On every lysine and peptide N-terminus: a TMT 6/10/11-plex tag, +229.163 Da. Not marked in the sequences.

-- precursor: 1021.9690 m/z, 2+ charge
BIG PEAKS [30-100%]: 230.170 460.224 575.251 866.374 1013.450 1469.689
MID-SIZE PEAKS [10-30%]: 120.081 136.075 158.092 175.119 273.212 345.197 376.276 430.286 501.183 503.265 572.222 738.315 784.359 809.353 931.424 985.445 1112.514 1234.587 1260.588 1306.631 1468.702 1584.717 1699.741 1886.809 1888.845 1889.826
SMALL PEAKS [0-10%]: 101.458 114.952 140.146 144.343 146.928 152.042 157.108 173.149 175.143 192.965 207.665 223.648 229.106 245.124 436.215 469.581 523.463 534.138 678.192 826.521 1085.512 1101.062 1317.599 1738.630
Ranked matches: {"DDDYAGFVFGYQSSSR": 0.99}
Formula: C88[13C]4H128N21[15N]O31
Precursor mass error: +0.7 ppm
Share of listed intensity explained: 53%
Bonds covered: 11 of 15
Observed mass: 2041.923 Da
Order taken from the database: G10-Q12
Fragment ions:
* 175.119 = y1 +R
* 436.215 = y4 +SSS
* 784.359 = y7 +GYQ
* 931.424 = y8 +F
* 1234.587 = y11 +GFV
* 345.197 = b1 +D
* 460.224 = b2 +D
* 575.251 = b3 +D
* 738.315 = b4 +Y
* 809.353 = b5 +A
* 866.374 = b6 +G
* 1013.450 = b7 +F
* 1112.514 = b8 +V
* 157.108 = y1-H2O
* 158.092 = y1-NH3
* 245.124 = y2-NH3
* 985.445 = a7
* 120.081 = imm F
* 136.075 = imm Y
* 230.170 = cleaved tag

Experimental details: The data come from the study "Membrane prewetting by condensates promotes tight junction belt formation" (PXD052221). The sample analysed here came from Canis lupus familiaris. Recorded for this sample: strain: MDCK-II. Digestion enzyme: trypsin. Instrument for these spectra: Orbitrap Fusion Lumos.